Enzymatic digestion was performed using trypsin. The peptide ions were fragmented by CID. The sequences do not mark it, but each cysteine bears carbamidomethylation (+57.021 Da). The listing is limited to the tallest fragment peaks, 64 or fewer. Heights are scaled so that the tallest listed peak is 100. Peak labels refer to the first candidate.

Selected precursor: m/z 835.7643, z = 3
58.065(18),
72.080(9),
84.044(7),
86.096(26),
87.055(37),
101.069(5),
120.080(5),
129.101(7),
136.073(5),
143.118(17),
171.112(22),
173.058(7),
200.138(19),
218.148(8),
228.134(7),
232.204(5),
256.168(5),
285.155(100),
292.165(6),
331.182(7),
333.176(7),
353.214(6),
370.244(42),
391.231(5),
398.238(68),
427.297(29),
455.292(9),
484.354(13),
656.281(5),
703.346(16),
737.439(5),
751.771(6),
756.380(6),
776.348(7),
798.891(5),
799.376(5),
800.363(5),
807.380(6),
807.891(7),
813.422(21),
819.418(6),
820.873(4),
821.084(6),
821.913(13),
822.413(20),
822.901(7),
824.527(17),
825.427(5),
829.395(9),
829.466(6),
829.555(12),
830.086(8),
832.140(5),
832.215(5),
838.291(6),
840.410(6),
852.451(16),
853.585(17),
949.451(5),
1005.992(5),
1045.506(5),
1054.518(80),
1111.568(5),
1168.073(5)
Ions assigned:
y2 +AK	218.148
y3 +D	333.176
y17++	949.451
y18++ +L	1005.992
y19++ +P	1054.518
y21++ +NI	1168.073
b2 +GL	171.112
b3 +N	285.155
b4 +I	398.238
y1-H2O	129.101
y2-H2O	200.138
y19-H2O++	1045.506
a2	143.118
a4	370.244
p-NH3+++	830.086
LN internal	228.134
imm Q-NH3	84.044
imm L/I	86.096
imm N	87.055
imm Q	101.069
imm Y	136.073
Match: GLNIPLSTLLSSTQSCHYSIDAK 0.90
Precursor error: +5.2 ppm
Cleavages seen: 7 of 22
Measured neutral mass: 2504.271 Da